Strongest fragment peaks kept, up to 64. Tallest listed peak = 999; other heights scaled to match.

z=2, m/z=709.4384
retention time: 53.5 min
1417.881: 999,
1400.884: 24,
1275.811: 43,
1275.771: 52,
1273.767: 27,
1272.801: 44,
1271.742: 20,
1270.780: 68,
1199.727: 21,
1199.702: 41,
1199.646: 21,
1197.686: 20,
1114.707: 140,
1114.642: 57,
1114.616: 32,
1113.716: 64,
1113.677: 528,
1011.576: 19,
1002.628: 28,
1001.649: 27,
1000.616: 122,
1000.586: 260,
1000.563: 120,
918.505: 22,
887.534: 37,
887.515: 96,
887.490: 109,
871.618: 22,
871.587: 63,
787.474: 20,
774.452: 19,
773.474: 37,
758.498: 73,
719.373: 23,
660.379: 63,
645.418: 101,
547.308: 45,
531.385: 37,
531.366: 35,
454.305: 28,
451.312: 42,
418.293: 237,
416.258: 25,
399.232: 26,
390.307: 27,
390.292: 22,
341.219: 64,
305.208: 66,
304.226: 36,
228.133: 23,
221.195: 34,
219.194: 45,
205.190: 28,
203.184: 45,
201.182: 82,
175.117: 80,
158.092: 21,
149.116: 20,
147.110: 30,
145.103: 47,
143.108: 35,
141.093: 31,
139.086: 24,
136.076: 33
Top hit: [iTRAQ8plex]-LLNILMQLR
How sure: probable
Could also be: n/a
Modifications: an iTRAQ 8-plex tag on the N-terminus; Monoisotopic mass: 1416.8793 Da; Cleavages seen: 7 of 8; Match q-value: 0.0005
Fragment assignments: 175.117 y1, 416.258 y3, 547.308 y4, 660.379 y5, 773.474 y6, 887.515 y7, 1000.586 y8, 418.293 b1, 531.385 b2, 645.418 b3, 758.498 b4, 871.587 b5, 1002.628 b6, 158.092 y1-17, 399.232 y3-17, 1113.677 b7-17, 390.307 a1, 1417.881 precursor, 305.208 cleaved tag

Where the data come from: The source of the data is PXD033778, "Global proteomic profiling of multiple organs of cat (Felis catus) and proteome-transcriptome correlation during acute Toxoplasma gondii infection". Derived from Felis catus. Experimental condition: time: 7 days post-infection. The digest was prepared with trypsin. Data were collected on TripleTOF 5600.